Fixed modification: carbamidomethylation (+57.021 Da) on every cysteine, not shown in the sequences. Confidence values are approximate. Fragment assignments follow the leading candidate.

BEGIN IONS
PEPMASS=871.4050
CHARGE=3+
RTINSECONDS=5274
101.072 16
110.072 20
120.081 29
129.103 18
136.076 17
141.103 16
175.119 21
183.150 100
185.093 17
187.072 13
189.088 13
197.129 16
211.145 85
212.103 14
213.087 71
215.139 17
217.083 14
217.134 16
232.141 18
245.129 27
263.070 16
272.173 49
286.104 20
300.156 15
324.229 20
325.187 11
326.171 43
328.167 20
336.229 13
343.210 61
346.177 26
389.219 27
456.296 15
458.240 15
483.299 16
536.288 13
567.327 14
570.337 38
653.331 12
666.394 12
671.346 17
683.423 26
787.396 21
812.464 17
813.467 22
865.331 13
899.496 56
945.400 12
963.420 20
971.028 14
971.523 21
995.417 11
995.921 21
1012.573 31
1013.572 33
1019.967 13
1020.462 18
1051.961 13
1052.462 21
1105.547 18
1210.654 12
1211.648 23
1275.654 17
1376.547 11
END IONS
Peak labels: 175.119 [y(1)] | 232.141 [y(2)] | 458.240 [y(4)] | 865.331 [y(7)] | 995.417 [y(17)(2+)] | 1051.961 [y(18)(2+)] | 187.072 [b(2)] | 300.156 [b(3)] | 1376.547 [y(12)-CH4SO] | 963.420 [y(17)-CH4SO(2+)] | 1019.967 [y(18)-CH4SO(2+)] | 110.072 [imm H] | 120.081 [imm F] | 995.921 [y(17)(2+) isotope] | 1020.462 [y(18)-CH4SO(2+) isotope] | 1052.462 [y(18)(2+) isotope]
Proposed peptides:
  ADLPLLTSTFLGSHM(ox)FSCCPEGR, highly likely, 90%
Elemental formula: C112H174N30O36S3
Theoretical neutral mass: 2611.1869 Da
Precursor error: +2.4 ppm
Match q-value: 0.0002
From protein: Eukaryotic translation initiation factor 2D (EIF2D, P41214)
Residues: 283-305
Species: Homo sapiens
Order not fixed by the main ion series: A1-D2, P4-L5, T7-F16, S17-C19, P20-E21

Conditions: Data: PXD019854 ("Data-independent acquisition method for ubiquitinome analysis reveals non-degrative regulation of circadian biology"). Sample species: Homo sapiens. Experimental condition: strain: U2OS; material: cells; treatment: MG132 (proteasome inhibitor); dose: 10 µM; time: 4 h; medium: DMEM with 10% fetal bovine serum; extract: diGly (K-ε-GG) antibody enrichment; fraction: pool P1. Digestion: trypsin. Instrument: Q Exactive, HCD.